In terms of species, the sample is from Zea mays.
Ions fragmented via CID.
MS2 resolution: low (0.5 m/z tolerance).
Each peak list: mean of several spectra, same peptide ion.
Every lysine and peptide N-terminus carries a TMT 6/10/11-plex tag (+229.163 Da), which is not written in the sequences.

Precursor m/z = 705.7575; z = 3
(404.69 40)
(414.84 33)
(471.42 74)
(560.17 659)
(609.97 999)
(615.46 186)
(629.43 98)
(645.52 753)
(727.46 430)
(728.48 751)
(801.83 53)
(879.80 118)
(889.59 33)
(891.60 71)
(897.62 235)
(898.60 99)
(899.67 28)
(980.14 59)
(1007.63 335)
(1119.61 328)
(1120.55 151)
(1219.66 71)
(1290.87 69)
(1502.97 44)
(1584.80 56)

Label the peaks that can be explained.
- y4+, 727.46
- y6+ +AV, 897.62
- y14++, 879.80
- b2+ +QL, 471.42
- b4+ +TG, 629.43
- b5+ +V, 728.48
- b6+ +Y, 891.60
- b8+ +DL, 1119.61
- b8++, 560.17
- b9++ +V, 609.97
- b10++ +A, 645.52
- b13++ +VLT, 801.83
- y6+ isotope, 898.60
- b8+ isotope, 1120.55

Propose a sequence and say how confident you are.
  QLTGVYDLVAVLTHK [confident]

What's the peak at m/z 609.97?
The peak at m/z 609.97 is b9++: the first 9 residues (QLTGVYDLV), charge 2+.

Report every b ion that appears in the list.
b2, b4, b5, b6, b8, b9, b10 and b13.

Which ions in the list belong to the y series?
y4, y6 and y14.